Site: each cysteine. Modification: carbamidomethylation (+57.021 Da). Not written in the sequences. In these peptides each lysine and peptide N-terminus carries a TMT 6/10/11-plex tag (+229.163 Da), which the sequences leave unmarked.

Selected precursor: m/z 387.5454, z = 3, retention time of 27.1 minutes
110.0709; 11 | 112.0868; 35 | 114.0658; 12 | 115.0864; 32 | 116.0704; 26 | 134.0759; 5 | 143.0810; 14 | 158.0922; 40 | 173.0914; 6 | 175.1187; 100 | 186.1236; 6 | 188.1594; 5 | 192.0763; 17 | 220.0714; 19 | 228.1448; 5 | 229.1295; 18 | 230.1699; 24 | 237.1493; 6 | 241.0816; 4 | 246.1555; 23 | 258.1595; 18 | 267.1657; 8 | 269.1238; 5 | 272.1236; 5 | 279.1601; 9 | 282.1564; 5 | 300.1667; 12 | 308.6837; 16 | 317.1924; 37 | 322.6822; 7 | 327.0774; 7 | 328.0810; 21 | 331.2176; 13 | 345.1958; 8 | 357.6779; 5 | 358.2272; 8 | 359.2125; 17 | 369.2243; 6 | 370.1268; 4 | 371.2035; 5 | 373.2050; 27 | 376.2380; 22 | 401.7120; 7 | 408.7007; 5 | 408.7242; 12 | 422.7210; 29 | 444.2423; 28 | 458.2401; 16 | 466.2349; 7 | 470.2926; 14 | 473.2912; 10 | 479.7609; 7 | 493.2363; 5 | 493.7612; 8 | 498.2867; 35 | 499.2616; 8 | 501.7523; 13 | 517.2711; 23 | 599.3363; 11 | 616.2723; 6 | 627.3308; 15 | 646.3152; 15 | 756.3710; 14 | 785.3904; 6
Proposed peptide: EREEAAAR
Confidence: 0.98
Modifications: only the fixed ones; Elemental formula: C44[13C]4H82N15[15N]O17; Calculated mass: 1159.6148 Da; Precursor mass error: -0.4 ppm; Intensity explained: 60%; Cleavages seen: 6 of 7; Protein match: Bromodomain adjacent to zinc finger domain protein 1A (BAZ1A, Q9NRL2); Location: 659-666
Annotation: y1 (175.1187) | y2 (246.1555) | y3 (317.1924) | y5 (517.2711) | y6 (646.3152) | y7^2 (401.7120) | b1 (359.2125) | b2^2 (258.1595) | b3^2 (322.6822) | b5^2 (422.7210) | b6^2 (458.2401) | b7^2 (493.7612) | y1-NH3 (158.0922) | y2-H2O (228.1448) | y2-NH3 (229.1295) | y3-NH3 (300.1667) | y4-NH3 (371.2035) | y5-H2O (499.2616) | y7-NH3 (785.3904) | b2-NH3 (498.2867) | b3-NH3 (627.3308) | b4-NH3 (756.3710) | a1 (331.2176) | internal AA-CO (115.0864) | internal AA (143.0810) | internal EAA (272.1236) | imm R-NH3 (112.0868) | cleaved tag (230.1699)

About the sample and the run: The sample was obtained from Homo sapiens. Proteins were digested with trypsin. Analysis was carried out on Q Exactive.